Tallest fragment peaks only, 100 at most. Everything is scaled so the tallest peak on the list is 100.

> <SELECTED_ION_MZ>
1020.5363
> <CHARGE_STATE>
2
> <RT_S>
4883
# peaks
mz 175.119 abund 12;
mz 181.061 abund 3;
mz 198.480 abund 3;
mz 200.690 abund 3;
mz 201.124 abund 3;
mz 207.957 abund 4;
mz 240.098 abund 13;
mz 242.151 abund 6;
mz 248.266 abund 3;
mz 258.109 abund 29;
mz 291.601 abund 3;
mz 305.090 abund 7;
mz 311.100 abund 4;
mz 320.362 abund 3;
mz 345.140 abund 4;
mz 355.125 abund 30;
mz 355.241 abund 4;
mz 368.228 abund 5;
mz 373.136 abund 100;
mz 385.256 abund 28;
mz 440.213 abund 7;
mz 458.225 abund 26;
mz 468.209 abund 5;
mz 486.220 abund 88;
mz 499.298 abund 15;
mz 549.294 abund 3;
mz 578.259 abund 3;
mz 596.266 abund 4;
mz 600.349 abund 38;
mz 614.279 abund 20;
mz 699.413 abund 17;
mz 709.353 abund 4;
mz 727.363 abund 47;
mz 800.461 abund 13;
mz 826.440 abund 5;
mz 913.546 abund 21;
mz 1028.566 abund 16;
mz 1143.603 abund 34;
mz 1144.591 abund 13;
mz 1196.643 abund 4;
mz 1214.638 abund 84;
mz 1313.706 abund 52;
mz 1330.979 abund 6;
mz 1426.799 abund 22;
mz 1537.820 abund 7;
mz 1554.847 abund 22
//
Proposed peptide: (fo)-TQDIQLVADDLTVTNPIR (90%)
Theoretical neutral mass: 2039.0535 Da
Precursor mass error: +2.2 ppm
Species: Sordaria macrospora
Observed mass: 2039.058 Da
Order taken from the database: T1-Q2, P16-I17
Matched peaks: b(3) at 373.136 | b(4) at 486.220 | y(11) at 1214.638 | y(12) at 1313.706 | b(6) at 727.363 | y(5) at 600.349 | y(10) at 1143.603 | b(3)-H2O at 355.125 | b(2) at 258.109 | y(3) at 385.256 | a(4) at 458.225 | y(14) at 1554.847 | y(13) at 1426.799 | y(8) at 913.546 | b(5) at 614.279 | y(6) at 699.413 | y(9) at 1028.566 | y(4) at 499.298 | b(2)-H2O at 240.098 | y(7) at 800.461 | y(1) at 175.119 | y(14)-NH3 at 1537.820 | internal-IQ at 242.151 | y(3)-NH3 at 368.228 | b(7) at 826.440 | b(4)-H2O at 468.209 | y(11)-H2O at 1196.643 | b(5)-H2O at 596.266 | b(6)-H2O at 709.353 | a(3) at 345.140 | internal-TV at 201.124

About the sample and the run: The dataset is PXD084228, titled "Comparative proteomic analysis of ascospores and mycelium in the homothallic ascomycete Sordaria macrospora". The biological source of the sample is Sordaria macrospora. Conditions of this sample: genotype: wild type; medium: SWG medium. The protein sample was treated with trypsin for digestion. Spectra were recorded on Q Exactive HF using HCD fragmentation.